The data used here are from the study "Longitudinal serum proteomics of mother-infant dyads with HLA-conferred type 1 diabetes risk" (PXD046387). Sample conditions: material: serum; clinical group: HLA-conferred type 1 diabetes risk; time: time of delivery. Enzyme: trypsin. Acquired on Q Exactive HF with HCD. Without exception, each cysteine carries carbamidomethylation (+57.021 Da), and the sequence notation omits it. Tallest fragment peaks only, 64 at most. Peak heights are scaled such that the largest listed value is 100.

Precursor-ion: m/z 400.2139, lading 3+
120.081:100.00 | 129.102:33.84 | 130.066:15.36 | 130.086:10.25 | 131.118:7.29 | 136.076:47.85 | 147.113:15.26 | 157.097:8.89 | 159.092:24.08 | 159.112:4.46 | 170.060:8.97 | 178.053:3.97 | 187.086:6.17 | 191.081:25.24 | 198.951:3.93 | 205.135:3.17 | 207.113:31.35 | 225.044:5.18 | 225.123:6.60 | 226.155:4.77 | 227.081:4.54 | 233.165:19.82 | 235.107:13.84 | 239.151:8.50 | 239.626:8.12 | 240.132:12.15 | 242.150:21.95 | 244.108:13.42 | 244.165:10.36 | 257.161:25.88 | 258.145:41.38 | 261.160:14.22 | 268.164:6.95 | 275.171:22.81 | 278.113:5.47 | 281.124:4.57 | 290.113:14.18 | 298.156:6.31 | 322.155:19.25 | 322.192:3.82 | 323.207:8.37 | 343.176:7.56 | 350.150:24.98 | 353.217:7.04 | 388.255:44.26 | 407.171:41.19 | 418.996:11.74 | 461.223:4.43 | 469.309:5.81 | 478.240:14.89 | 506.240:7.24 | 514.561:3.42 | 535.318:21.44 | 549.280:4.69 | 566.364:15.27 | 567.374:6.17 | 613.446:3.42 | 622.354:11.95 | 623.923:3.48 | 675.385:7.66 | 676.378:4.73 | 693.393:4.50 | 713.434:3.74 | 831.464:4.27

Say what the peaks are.
147.11 is y(1) | 275.17 is y(2) | 388.26 is y(3) | 535.32 is y(4) | 268.16 is y(4)(2+) | 622.35 is y(5) | 693.39 is y(6) | 350.15 is b(2) | 407.17 is b(3) | 506.24 is b(4) | 129.10 is y(1)-H2O | 130.09 is y(1)-NH3 | 257.16 is y(2)-H2O | 258.15 is y(2)-NH3 | 675.39 is y(6)-H2O | 831.46 is y(8)-H2O | 322.16 is a(2) | 478.24 is a(4) | 157.10 is int GV | 207.11 is int SF-CO | 233.17 is int FL-CO | 235.11 is int SF | 242.15 is int LQ | 244.11 is int WG | 261.16 is int FL | 343.18 is int WGV | 120.08 is imm F | 136.08 is imm Y | 159.09 is imm W

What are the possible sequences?
1. YWGVASFLQK (99%)

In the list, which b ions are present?
b2, b3 and b4.

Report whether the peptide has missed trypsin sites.
There are none.

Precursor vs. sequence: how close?
Taking 400.2134 as the calculated m/z, the error equals +1.4 ppm.